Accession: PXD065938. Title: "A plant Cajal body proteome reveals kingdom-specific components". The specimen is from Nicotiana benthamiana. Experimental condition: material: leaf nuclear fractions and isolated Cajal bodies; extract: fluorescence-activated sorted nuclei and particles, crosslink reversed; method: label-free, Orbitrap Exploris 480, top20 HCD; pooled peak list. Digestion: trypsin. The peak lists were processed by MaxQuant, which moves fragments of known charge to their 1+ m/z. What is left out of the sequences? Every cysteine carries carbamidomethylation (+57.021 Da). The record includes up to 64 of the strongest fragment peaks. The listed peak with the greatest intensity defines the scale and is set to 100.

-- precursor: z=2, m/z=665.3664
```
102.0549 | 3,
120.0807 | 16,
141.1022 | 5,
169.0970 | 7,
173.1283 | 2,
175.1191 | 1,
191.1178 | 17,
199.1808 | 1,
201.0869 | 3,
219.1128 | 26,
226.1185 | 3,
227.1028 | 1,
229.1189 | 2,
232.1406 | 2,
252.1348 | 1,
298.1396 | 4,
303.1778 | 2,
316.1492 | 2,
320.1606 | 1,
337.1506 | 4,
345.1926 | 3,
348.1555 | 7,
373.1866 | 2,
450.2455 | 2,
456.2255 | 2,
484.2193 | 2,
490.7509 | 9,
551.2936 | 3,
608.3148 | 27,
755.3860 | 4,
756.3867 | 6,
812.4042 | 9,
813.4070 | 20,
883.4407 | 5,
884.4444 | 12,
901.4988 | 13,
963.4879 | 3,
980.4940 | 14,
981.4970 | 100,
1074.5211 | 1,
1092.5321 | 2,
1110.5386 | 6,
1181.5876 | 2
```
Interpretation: IDSIPTSALDGIK [fairly confident, 90%]
Modified residues: none
Chemical formula: C58H100N14O21
Theoretical neutral mass: 1328.7187 Da
Mass error: -0.4 ppm
Order not shown by the fragments: I1-D2, P5-K13
Fragment assignments:
- y9, 901.4988
- b2, 229.1189
- b3, 316.1492
- b3-H2O, 298.1396